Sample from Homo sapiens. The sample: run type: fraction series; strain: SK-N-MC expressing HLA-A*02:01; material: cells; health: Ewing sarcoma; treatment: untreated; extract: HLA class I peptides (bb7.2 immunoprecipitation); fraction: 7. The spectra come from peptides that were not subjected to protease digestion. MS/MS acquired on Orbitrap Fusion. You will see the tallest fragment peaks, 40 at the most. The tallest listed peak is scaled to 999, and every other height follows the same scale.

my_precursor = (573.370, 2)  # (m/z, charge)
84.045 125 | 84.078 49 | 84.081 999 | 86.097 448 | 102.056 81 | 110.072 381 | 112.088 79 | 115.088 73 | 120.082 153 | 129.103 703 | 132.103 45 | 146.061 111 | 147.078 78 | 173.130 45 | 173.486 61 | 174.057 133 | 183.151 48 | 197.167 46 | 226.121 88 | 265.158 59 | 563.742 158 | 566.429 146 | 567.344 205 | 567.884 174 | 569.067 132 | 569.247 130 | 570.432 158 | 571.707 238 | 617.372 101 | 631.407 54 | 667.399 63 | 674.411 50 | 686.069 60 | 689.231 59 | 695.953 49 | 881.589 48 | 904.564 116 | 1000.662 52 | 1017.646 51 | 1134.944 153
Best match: KIDIIKGLFV (0.90)
Mods: none; Theoretical neutral mass: 1144.7220 Da; Matched intensity: 31%; Protein's organism: Homo sapiens; Observed mass: 1144.725 Da
Peak assignments: imm(K-NH3) = 84.081; imm(L/I) = 86.097; imm(F) = 120.082; y2 = 265.158; b8 = 881.589; y8 = 904.564; y9 = 1017.646